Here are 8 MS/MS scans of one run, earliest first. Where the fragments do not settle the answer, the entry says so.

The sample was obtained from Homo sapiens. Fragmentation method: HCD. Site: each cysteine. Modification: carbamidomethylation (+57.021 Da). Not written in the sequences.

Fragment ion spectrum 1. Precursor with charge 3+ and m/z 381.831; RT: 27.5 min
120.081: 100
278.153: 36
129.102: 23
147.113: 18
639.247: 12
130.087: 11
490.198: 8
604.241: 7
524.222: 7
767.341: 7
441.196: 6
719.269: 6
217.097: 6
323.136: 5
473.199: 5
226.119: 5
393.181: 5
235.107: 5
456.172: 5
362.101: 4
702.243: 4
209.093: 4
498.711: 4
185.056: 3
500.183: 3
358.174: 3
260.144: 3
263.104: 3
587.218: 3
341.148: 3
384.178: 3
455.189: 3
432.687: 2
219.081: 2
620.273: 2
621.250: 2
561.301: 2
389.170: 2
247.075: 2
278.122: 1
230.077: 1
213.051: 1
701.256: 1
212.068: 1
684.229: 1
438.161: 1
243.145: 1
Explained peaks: imm. F = 120.08, y1-H2O = 129.10, y1-NH3 = 130.09, y1 = 147.11, internal DM-CO = 219.08, internal DN = 230.08, a2 = 235.11, internal NK = 243.15, internal DM = 247.08, y2-H2O = 260.14, b2 = 263.10, y2 = 278.15, internal DNK = 358.17, internal DMD = 362.10, y6++ = 384.18, y3 = 393.18, y7-NH3++ = 432.69, y7++ = 441.20, internal DNKD = 473.20, y8-NH3++ = 490.20, y8++ = 498.71, y4 = 524.22, b5 = 620.27, y5 = 639.25, y6 = 767.34
Best hit: FDNKDMDMK
P(correct): 99%
Monoisotopic mass: 1142.4736 Da; Explained intensity: 79%; Cleavages seen: 8 of 8; Residues the ladder does not order: none

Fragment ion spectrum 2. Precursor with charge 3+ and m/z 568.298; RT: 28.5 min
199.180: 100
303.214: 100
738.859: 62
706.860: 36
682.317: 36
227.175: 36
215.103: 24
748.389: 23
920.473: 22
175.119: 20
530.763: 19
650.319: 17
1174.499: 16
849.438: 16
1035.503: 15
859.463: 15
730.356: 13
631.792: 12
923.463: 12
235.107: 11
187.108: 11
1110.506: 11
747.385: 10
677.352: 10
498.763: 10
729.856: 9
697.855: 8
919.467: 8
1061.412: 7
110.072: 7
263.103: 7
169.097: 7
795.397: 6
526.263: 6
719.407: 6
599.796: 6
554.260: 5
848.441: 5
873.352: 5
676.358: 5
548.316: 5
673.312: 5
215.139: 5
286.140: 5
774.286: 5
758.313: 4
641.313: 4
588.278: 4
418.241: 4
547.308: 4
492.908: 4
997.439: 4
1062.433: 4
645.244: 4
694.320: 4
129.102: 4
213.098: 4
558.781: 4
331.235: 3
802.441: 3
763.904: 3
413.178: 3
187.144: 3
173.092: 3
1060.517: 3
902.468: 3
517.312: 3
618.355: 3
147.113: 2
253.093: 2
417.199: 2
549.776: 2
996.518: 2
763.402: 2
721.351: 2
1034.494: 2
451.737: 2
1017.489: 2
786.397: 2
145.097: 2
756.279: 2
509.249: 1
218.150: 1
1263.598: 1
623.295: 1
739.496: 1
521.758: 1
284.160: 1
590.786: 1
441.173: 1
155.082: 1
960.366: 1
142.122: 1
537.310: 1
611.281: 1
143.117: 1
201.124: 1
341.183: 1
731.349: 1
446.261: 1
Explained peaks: imm. H = 110.07, y1 = 175.12, internal VD-CO = 187.11, internal IT-CO = 187.14, a2 = 199.18, internal TV = 201.12, internal VD = 215.10, internal IT = 215.14, b2 = 227.18, internal DH = 253.09, y2 = 303.21, internal ITSD = 417.20, y3 = 418.24, internal TSDH = 441.17, y13+++ = 492.91, y9-CH4SO++ = 498.76, y4 = 517.31, y9-H2O++ = 521.76, y9++ = 530.76, y10++ = 588.28, y11-CH4SO++ = 599.80, y5 = 618.36, y11++ = 631.79, y12-CH4SO++ = 650.32, y12-H2O++ = 673.31, y12++ = 682.32, y13-CH4SO++ = 706.86, y6 = 719.41, y13-H2O++ = 729.86, y13-H2O++ isotope = 730.36, y13++ = 738.86, y14-CH4SO++ = 763.40, y14-H2O++ = 786.40, y14++ = 795.40, y7-CH4SO = 802.44, y8-CH4SO = 859.46, y8 = 923.46, y9-CH4SO = 996.52, y9 = 1060.52
Best hit: LIITSDHGM[+15.9949]TTVDKR
P(correct): 99%
Monoisotopic mass: 1701.8720 Da; Explained intensity: 67%; Cleavages seen: 13 of 14; Residues the ladder does not order: G8-M9

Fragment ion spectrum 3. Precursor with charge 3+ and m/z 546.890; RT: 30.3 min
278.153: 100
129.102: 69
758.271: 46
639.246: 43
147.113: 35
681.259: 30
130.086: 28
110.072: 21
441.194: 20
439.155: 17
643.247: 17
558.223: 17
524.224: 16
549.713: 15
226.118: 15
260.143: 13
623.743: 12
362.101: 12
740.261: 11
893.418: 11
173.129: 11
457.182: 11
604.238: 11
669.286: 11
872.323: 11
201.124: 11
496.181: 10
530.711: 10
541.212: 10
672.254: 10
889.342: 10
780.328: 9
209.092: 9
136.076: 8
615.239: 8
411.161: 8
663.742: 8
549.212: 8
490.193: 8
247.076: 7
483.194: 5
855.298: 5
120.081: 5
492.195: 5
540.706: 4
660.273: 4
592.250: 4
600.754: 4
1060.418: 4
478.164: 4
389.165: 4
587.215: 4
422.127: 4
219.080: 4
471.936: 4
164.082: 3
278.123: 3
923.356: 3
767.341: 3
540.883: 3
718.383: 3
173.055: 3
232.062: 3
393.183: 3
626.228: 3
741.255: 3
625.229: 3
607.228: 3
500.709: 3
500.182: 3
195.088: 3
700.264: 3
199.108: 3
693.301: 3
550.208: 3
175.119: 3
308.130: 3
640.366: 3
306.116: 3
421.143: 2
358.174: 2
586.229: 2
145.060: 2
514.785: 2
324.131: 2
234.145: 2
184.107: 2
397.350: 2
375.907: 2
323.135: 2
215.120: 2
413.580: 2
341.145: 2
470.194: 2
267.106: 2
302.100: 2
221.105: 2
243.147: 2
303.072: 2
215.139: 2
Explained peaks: imm. H = 110.07, imm. F = 120.08, y1-H2O = 129.10, y1-NH3 = 130.09, a2 = 145.06, y1 = 147.11, b2 = 173.06, internal HG = 195.09, internal DM-CO = 219.08, internal NK = 243.15, internal DM = 247.08, y2-H2O = 260.14, internal EH = 267.11, y2 = 278.15, b3 = 302.10, internal GEH = 324.13, internal DNK = 358.17, internal DMD = 362.10, y3 = 393.18, a4 = 411.16, b4-H2O = 421.14, b4-NH3 = 422.13, b4 = 439.16, y7++ = 441.19, internal HGFD = 457.18, b5-H2O = 478.16, y8-NH3++ = 490.19, b9-NH3++ = 492.20, b5 = 496.18, b9++ = 500.71, y4 = 524.22, precursor-H2O+++ = 540.88, precursor-NH3+++ = 541.21, b10-H2O++ = 549.21, b10-NH3++ = 549.71, b10++ = 558.22, y10-NH3++ = 592.25, y10++ = 600.75, b11-NH3++ = 615.24, b11++ = 623.74, b6-H2O = 625.23, b6-NH3 = 626.23, y5 = 639.25, b6 = 643.25, y11-H2O++ = 660.27, y11++ = 669.29, b12-H2O++ = 672.25, b12++ = 681.26, b7-H2O = 740.26, b7-NH3 = 741.26, b7 = 758.27, y6 = 767.34, b8-NH3 = 855.30, b8 = 872.32
Best hit: N[+0.9840]GEHGFDNKDMDMK
P(correct): 99%
Monoisotopic mass: 1637.6450 Da; Explained intensity: 77%; Cleavages seen: 12 of 13; Residues the ladder does not order: N1-G2

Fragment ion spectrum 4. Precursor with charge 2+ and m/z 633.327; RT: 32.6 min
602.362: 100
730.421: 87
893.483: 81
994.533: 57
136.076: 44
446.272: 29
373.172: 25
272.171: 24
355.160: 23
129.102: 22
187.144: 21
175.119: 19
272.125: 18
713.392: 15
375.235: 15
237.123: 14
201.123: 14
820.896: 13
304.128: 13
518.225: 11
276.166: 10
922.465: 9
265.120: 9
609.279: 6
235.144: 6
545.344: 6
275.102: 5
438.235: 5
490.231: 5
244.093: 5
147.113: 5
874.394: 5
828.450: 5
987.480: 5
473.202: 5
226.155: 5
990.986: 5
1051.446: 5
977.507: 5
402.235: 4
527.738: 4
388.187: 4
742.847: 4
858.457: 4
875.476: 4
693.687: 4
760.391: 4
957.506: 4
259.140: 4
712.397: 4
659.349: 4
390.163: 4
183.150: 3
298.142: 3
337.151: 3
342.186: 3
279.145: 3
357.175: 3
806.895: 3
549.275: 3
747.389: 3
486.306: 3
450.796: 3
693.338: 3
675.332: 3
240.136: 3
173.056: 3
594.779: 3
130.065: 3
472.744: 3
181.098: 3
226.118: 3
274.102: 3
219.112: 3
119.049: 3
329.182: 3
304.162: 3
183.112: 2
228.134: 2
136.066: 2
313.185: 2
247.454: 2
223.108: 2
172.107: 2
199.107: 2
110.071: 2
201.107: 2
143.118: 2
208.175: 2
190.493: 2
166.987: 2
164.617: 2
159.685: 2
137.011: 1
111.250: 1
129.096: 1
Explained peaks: imm. Y = 136.08, b2 = 173.06, y1 = 175.12, internal VT-H2O = 183.11, internal VT = 201.12, internal GVA = 228.13, internal TY-CO = 237.12, y2-NH3 = 259.14, internal TY = 265.12, b3 = 272.13, y2 = 276.17, b4-H2O = 355.16, b4 = 373.17, y3 = 375.24, y8-H2O++ = 438.24, y4 = 446.27, b5-H2O = 518.23, y5 = 545.34, y6 = 602.36, y7-NH3 = 713.39, y7 = 730.42, b9-NH3 = 874.39, y8-H2O = 875.48, y8 = 893.48, y9-NH3 = 977.51, y9 = 994.53
Best hit: GN[+0.9840]VTYQGVAVTR
P(correct): 99%
Monoisotopic mass: 1264.6412 Da; Explained intensity: 66%; Cleavages seen: 10 of 11; Residues the ladder does not order: G1-N2

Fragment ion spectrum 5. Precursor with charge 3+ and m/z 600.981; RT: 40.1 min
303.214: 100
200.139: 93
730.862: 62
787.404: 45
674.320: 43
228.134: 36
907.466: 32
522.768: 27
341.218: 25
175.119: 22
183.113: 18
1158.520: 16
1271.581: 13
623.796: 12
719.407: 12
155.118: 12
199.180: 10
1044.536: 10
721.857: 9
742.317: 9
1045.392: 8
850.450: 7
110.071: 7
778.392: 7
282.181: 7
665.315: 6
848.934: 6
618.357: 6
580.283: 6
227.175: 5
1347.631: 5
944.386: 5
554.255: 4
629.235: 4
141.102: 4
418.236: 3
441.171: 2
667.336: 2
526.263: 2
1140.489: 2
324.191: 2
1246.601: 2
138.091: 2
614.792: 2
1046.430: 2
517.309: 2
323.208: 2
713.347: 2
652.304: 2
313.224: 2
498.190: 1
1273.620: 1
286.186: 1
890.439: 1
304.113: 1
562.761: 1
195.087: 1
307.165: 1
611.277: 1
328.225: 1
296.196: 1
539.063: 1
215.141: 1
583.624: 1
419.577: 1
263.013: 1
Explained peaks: imm. H = 110.07, y1 = 175.12, internal HG = 195.09, internal LI-CO = 199.18, a2 = 200.14, internal IT = 215.14, internal LI = 227.18, b2 = 228.13, y2-NH3 = 286.19, y2 = 303.21, internal TSD = 304.11, a3 = 313.22, b3-H2O = 323.21, b3-NH3 = 324.19, internal IIT = 328.23, b3 = 341.22, internal TSDH = 441.17, y4 = 517.31, y9++ = 522.77, y10++ = 580.28, y11-H2O++ = 614.79, y5 = 618.36, y11++ = 623.80, y12-H2O++ = 665.32, y12++ = 674.32, y6 = 719.41, y13-H2O++ = 721.86, y13++ = 730.86, y14-H2O++ = 778.39, y14++ = 787.40, y7 = 850.45, y8-NH3 = 890.44, y8 = 907.47, y12 = 1347.63
Best hit: NLIITSDHGMTTVDKR
P(correct): 99%
Monoisotopic mass: 1799.9200 Da; Explained intensity: 80%; Cleavages seen: 13 of 15; Residues the ladder does not order: N1-L2, V13-D14

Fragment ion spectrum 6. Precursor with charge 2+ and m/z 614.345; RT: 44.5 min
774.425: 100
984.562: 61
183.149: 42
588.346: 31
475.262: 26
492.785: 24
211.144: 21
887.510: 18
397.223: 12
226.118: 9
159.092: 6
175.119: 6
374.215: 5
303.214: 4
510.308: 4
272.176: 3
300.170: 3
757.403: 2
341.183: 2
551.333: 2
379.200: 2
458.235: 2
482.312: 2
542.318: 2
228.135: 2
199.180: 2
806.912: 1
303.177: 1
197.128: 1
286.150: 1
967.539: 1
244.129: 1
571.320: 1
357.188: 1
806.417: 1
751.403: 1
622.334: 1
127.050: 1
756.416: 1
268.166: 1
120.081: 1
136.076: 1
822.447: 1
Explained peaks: b2-H2O = 127.05, imm. W = 159.09, y1 = 175.12, internal PI-CO = 183.15, internal VP = 197.13, internal PI = 211.14, b3-H2O = 226.12, b3 = 244.13, internal IW-CO = 272.18, y2-NH3 = 286.15, internal IW = 300.17, y2 = 303.18, b4 = 341.18, y3-NH3 = 357.19, y3 = 374.22, y6-NH3++ = 379.20, internal PIW = 397.22, y4-NH3 = 458.24, y4 = 475.26, y8++ = 492.79, internal PIWI = 510.31, y9++ = 542.32, y5-NH3 = 571.32, y5 = 588.35, b6-H2O = 622.33, y6-H2O = 756.42, y6-NH3 = 757.40, y6 = 774.43, y7 = 887.51, y8-NH3 = 967.54, y8 = 984.56
Best hit: GSVPIWITAQR
P(correct): 99%
Monoisotopic mass: 1226.6772 Da; Explained intensity: 95%; Cleavages seen: 9 of 10; Residues the ladder does not order: G1-S2

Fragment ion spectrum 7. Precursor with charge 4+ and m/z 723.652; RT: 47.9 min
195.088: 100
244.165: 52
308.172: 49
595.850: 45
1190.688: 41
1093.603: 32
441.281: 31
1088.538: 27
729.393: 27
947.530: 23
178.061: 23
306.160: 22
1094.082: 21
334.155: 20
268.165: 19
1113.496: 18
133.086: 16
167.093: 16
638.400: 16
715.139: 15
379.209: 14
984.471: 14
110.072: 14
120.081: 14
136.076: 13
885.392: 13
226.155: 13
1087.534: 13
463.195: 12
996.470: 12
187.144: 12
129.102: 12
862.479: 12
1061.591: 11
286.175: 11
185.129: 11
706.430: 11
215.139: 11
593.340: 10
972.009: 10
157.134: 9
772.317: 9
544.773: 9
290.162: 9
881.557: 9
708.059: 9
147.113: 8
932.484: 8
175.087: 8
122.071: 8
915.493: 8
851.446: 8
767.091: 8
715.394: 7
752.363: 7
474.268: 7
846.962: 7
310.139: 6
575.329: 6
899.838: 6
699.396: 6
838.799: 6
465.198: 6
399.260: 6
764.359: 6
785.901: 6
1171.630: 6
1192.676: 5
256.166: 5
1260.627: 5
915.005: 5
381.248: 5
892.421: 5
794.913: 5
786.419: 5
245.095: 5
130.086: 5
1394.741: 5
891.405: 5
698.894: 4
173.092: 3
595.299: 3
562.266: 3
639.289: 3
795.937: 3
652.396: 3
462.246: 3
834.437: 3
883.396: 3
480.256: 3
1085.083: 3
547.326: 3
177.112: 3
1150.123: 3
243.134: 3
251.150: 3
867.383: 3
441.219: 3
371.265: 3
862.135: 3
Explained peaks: imm. H = 110.07, y1-H2O = 129.10, y1-NH3 = 130.09, y1 = 147.11, internal LA-CO = 157.13, a2 = 167.09, internal AT = 173.09, internal LA = 185.13, internal TL-CO = 187.14, b2 = 195.09, internal TL = 215.14, y2-H2O = 226.16, y2 = 244.17, internal PM[+15.9949] = 245.10, internal HL = 251.15, internal LAT-H2O = 268.17, internal LAT = 286.18, b3-H2O = 290.16, b3 = 308.17, internal PPD = 310.14, b4 = 379.21, internal LATL = 399.26, y8++ = 441.28, b5-H2O = 462.25, b5 = 480.26, y10++ = 547.33, b6-H2O = 575.33, b6 = 593.34, y11++ = 595.85, y12++ = 652.40, b7 = 706.43, y20+++ = 729.39, y21+++ = 767.09, b15-H2O++ = 785.90, b15++ = 794.91, y15++ = 795.94, b16++ = 851.45, y24+++ = 862.14, y8 = 881.56, y25+++ = 899.84, y17++ = 915.01, y20-CH4SO++ = 1061.59, y20-NH3++ = 1085.08, y20++ = 1093.60, y21++ = 1150.12, y11 = 1190.69
Best hit: GHLATLLPM[+15.9949]LHTESALPPDGRPTLLPK
P(correct): 99%
Monoisotopic mass: 2890.5739 Da; Explained intensity: 57%; Cleavages seen: 14 of 26; Residues the ladder does not order: G1-H2, P8-L10, H11-T12, E13-A15, P18-D19, G20-L25

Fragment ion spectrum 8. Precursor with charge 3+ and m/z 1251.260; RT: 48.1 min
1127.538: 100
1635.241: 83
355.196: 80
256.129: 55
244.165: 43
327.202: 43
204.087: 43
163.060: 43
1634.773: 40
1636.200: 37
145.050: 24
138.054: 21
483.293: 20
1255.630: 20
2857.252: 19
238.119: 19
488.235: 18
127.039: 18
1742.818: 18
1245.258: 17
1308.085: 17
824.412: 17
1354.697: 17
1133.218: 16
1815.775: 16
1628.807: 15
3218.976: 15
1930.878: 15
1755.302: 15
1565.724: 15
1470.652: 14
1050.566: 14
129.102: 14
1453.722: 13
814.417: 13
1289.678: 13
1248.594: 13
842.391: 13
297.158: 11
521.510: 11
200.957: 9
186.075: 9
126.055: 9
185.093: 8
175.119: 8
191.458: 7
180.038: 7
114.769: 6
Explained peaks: y1-H2O = 129.10, b2 = 185.09, b3-H2O = 238.12, y2 = 244.17, b3 = 256.13, internal PAQ = 297.16, a4 = 327.20, b4 = 355.20, b5 = 483.29, y4 = 488.24, y15++ = 814.42, b8 = 824.41, y10 = 1127.54, precursor-NH3+++ = 1245.26, b23++ = 1248.59, y11 = 1255.63, y12 = 1354.70, b13 = 1470.65, y29++ = 1634.77
Best hit: PSAVKPEDWDESEPAQIEDSSVVKPAGWLDDEPK picked at isotope +1
P(correct): 80%
Not ruled out: PSAVKPEDWDESEPAQ[+0.9840]IEDSSVVKPAGWLDDEPK (10%)